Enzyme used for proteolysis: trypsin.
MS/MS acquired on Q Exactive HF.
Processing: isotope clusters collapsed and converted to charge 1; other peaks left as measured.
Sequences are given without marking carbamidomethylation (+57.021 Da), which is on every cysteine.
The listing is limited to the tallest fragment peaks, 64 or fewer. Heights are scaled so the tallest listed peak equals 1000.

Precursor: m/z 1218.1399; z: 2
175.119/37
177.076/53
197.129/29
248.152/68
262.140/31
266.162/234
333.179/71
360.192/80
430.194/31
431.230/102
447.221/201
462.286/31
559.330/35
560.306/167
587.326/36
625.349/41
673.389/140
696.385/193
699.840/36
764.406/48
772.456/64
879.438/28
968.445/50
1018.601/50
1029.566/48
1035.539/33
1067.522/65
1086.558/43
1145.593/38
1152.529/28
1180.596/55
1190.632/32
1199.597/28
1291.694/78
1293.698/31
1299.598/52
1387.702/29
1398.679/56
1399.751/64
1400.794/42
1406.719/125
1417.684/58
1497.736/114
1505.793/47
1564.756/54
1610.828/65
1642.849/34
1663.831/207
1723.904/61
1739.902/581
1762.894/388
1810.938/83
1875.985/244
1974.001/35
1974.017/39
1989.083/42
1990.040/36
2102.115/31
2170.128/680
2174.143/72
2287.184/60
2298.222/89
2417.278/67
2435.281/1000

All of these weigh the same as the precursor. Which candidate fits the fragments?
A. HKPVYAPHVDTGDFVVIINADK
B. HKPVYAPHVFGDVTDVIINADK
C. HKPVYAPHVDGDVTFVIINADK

A fits best. A count of matched b and y ions gives 28 for A, 24 for B and 25 for C.

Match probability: 0.99
Marked peaks:
| m/z | ion |
|---|---|
| 197.129 | int. PV |
| 248.152 | b2-H2O |
| 262.140 | y2 |
| 266.162 | b2 |
| 333.179 | y3 |
| 360.192 | int. PVY |
| 430.194 | y4-NH3 |
| 431.230 | int. PVYA |
| 447.221 | y4 |
| 462.286 | b4 |
| 560.306 | y5 |
| 625.349 | b5 |
| 673.389 | y6 |
| 696.385 | b6 |
| 772.456 | y7 |
| 1018.601 | y9 |
| 1029.566 | b9 |
| 1291.694 | y12 |
| 1406.719 | y13 |
| 1417.684 | b13 |
| 1505.793 | y14 |
| 1564.756 | b14 |
| 1642.849 | y15 |
| 1663.831 | b15 |
| 1739.902 | y16 |
| 1762.894 | b16 |
| 1810.938 | y17 |
| 1875.985 | b17 |
| 1974.001 | y18 |
| 1989.083 | b18 |
| 2170.128 | y20 |
| 2174.143 | b20 |
| 2298.222 | y21 |
| 2435.281 | precursor |